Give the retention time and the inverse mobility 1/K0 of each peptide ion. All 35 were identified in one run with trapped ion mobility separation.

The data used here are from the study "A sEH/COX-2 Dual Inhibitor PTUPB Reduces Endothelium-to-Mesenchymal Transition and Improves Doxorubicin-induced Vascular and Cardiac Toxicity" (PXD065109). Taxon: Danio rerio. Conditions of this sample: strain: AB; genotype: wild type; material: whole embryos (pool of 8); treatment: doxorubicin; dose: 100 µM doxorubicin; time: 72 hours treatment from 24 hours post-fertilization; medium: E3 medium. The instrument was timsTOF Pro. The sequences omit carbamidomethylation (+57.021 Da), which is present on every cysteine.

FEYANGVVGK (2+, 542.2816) RT 59.4 min; 1/K0 = 0.844
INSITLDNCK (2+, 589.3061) RT 58.2 min; 1/K0 = 0.868
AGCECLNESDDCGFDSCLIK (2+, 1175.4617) RT 61.6 min; 1/K0 = 1.189
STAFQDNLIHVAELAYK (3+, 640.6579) RT 68.5 min; 1/K0 = 0.834
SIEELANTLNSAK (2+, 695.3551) RT 66.9 min; 1/K0 = 0.935
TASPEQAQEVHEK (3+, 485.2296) RT 19.1 min; 1/K0 = 0.776
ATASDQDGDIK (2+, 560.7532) RT 17.6 min; 1/K0 = 0.831
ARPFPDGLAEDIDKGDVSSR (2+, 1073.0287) RT 69.0 min; 1/K0 = 1.136
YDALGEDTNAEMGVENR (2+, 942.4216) RT 57.0 min; 1/K0 = 1.066
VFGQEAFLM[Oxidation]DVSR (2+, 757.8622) RT 67.3 min; 1/K0 = 0.978
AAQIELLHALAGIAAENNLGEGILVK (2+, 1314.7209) RT 69.5 min; 1/K0 = 1.392
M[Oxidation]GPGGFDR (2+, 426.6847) RT 21.5 min; 1/K0 = 0.733
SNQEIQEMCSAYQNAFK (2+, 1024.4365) RT 64.9 min; 1/K0 = 1.128
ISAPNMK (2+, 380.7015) RT 24.2 min; 1/K0 = 0.698
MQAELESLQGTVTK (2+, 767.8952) RT 60.8 min; 1/K0 = 0.995
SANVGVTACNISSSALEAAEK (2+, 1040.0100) RT 60.7 min; 1/K0 = 1.160
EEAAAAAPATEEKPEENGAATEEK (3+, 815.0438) RT 60.8 min; 1/K0 = 0.899
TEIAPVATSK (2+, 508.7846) RT 25.3 min; 1/K0 = 0.824
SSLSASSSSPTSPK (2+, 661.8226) RT 21.4 min; 1/K0 = 0.918
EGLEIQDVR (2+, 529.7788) RT 60.4 min; 1/K0 = 0.828
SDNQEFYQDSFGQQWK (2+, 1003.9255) RT 63.9 min; 1/K0 = 1.105
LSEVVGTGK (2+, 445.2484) RT 23.3 min; 1/K0 = 0.751
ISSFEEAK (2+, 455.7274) RT 23.8 min; 1/K0 = 0.786
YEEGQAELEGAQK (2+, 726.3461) RT 55.0 min; 1/K0 = 0.948
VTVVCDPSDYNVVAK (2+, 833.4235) RT 58.6 min; 1/K0 = 1.033
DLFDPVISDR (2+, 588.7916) RT 67.3 min; 1/K0 = 0.868
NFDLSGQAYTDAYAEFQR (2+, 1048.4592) RT 66.9 min; 1/K0 = 1.140
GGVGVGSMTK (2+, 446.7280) RT 24.2 min; 1/K0 = 0.760
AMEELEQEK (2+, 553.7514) RT 24.2 min; 1/K0 = 0.854
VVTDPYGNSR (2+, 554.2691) RT 23.3 min; 1/K0 = 0.844
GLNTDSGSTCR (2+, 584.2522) RT 18.3 min; 1/K0 = 0.855
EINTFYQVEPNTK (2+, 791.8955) RT 61.0 min; 1/K0 = 0.993
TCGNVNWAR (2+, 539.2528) RT 25.5 min; 1/K0 = 0.822
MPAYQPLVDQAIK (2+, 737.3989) RT 67.1 min; 1/K0 = 0.980
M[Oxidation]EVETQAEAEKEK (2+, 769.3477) RT 19.0 min; 1/K0 = 1.010